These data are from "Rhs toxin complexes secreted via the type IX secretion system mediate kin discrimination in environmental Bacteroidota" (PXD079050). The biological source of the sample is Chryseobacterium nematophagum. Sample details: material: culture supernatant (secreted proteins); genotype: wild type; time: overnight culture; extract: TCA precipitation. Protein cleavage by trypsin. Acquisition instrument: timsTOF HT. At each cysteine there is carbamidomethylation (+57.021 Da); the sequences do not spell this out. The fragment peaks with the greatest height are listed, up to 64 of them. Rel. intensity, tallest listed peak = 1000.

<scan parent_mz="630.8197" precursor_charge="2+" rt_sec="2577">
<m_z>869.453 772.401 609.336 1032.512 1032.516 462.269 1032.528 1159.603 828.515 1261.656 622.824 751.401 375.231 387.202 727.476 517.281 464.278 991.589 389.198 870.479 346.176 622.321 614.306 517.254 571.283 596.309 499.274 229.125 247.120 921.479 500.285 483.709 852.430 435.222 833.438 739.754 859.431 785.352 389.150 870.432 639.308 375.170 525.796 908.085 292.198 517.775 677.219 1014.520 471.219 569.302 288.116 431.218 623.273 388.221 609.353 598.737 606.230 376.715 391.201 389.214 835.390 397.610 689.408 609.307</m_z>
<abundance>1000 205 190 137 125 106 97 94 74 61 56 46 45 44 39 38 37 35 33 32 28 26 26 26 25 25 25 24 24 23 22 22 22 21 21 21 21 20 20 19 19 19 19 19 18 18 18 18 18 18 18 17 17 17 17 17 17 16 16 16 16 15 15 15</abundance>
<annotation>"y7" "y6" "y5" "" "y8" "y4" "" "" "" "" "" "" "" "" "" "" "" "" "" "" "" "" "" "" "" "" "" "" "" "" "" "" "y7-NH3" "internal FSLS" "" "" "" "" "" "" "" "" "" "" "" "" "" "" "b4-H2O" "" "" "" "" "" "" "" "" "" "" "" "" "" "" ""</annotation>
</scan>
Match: EVYPYFSLSR - 0.99
Modified residues: none
Chemical formula: C60H85N13O17
Monoisotopic mass: 1259.6186 Da
Precursor mass error: +4.9 ppm
Share of listed intensity explained: 50%
Bond coverage: 5 of 9
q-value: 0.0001
Protein: Teneurin-like YD-shell domain-containing protein (D1632_10710, A0A3M7LBY0)
Position in protein: 186-195
Species: Chryseobacterium nematophagum